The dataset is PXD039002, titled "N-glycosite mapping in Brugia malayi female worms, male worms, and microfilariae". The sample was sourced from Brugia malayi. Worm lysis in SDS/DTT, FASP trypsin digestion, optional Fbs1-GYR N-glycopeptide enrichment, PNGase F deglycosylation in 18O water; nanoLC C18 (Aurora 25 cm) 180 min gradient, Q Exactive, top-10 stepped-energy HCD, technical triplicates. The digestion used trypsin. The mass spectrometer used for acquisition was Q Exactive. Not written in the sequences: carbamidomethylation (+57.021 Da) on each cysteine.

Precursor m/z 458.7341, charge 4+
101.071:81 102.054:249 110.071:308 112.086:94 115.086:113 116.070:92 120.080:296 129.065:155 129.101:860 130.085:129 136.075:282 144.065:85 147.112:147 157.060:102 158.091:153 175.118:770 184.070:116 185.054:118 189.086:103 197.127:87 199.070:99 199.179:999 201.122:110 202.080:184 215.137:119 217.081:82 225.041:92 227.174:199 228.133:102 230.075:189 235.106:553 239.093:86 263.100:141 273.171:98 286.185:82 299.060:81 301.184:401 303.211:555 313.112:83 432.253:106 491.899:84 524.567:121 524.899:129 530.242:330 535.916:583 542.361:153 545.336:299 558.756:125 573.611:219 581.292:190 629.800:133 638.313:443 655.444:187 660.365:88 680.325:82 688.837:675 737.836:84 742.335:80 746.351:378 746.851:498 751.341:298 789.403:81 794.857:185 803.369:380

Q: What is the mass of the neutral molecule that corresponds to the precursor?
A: Taking the proton mass 1.00728 off the m/z and then multiplying by 4 gives 1830.907 Da.

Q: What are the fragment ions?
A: 102.054 = Imm-E, 112.086 = Imm-R-NH3, 158.091 = y1-NH3, 175.118 = y1, 184.070 = int(NS-H2O), 189.086 = int(DT-CO), 199.070 = int(DT-H2O), 199.179 = a2, 202.080 = int(NS), 217.081 = int(DT), 227.174 = b2, 228.133 = int(IN), 230.075 = int(ND), 273.171 = y4++, 286.185 = y2-NH3, 303.211 = y2, 432.253 = y3, 535.916 = y13+++, 545.336 = y4, 573.611 = y14+++, 581.292 = y9++, 629.800 = y10-NH3++, 638.313 = y10++, 660.365 = y5, 680.325 = y11-NH3++, 688.837 = y11++, 737.836 = y12-NH3++, 746.351 = y12++, 746.851 = y12++ iso1, 789.403 = y6, 794.857 = y13-NH3++, 803.369 = y13++

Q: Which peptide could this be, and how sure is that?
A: IINDTNSEREDLEKR (99%)